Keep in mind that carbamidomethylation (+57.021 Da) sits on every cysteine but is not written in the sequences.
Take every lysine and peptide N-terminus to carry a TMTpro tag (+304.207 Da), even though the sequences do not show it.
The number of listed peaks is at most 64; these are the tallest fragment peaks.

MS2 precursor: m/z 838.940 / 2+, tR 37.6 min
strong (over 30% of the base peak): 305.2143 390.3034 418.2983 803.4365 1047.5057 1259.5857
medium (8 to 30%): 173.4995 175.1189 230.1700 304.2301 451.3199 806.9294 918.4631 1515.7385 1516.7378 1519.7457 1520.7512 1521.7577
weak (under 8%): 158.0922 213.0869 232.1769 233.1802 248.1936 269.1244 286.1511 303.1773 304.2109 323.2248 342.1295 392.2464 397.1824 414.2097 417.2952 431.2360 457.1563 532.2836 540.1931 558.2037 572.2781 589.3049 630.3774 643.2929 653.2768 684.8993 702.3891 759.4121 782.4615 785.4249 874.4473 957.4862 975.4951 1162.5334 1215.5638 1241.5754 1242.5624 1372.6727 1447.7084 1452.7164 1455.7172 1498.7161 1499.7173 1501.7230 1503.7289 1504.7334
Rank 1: IPDEDTIGTQQR (0.99)
Molecular formula: C64[13C]7H118N18[15N]2O26; Share of listed intensity explained: 68%; Backbone bonds with an ion: 11 of 11; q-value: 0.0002; Source protein: R3H domain containing 1 (R3hdm1, F1LNT3); Location: 315-326; Protein's organism: Rattus norvegicus; Precursor neutral mass: 1675.865 Da
Labelled peaks:
m/z 158.0922: y1-NH3
m/z 175.1189: y1
m/z 213.0869: PD internal
m/z 286.1511: y2-NH3
m/z 303.1773: y2
m/z 305.2143: intact tag
m/z 342.1295: PDE internal
m/z 390.3034: a1
m/z 414.2097: y3-NH3
m/z 418.2983: b1
m/z 431.2360: y3
m/z 457.1563: PDED internal
m/z 532.2836: y4
m/z 558.2037: PDEDT internal
m/z 572.2781: y5-NH3
m/z 589.3049: y5
m/z 630.3774: b3
m/z 702.3891: y6
m/z 785.4249: y7-H2O
m/z 803.4365: y7
m/z 874.4473: b5
m/z 918.4631: y8
m/z 957.4862: b6-H2O
m/z 975.4951: b6
m/z 1047.5057: y9
m/z 1162.5334: y10
m/z 1241.5754: y11-H2O
m/z 1242.5624: y11-NH3
m/z 1259.5857: y11

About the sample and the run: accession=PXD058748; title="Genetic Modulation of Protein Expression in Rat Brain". The biological material was derived from Rattus norvegicus. Proteins were subjected to digestion with trypsin. Fragmentation: HCD; instrument: Orbitrap Fusion.